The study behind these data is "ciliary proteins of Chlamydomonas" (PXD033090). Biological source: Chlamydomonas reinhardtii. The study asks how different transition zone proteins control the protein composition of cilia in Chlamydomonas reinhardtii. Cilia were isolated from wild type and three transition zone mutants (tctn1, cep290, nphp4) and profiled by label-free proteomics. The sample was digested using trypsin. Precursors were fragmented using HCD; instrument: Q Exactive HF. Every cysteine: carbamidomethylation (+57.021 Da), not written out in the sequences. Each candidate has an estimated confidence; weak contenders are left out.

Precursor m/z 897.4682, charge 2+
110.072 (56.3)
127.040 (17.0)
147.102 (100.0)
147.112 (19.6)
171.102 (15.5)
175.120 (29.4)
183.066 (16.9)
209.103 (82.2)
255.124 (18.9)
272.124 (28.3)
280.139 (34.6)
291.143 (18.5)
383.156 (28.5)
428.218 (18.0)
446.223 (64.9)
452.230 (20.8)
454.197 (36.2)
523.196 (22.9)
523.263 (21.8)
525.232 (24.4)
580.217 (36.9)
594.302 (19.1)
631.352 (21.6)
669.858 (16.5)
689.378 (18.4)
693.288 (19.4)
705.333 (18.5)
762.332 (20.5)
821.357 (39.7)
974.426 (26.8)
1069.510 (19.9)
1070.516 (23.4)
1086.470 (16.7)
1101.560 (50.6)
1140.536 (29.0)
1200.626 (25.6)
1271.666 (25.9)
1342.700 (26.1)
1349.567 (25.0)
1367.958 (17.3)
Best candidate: AHATAAAVAAAAADINASAR (fairly confident, 90%)
Molecular formula: C74H124N26O26; Error: +2.1 ppm; Neutral mass: 1792.922 Da
Peak annotations: 175.120 = y1, 631.352 = y6, 1101.560 = y12, 1200.626 = y13, 1271.666 = y14, 1342.700 = y15, 209.103 = b2, 280.139 = b3, 452.230 = b5, 523.263 = b6, 594.302 = b7, 110.072 = imm(H)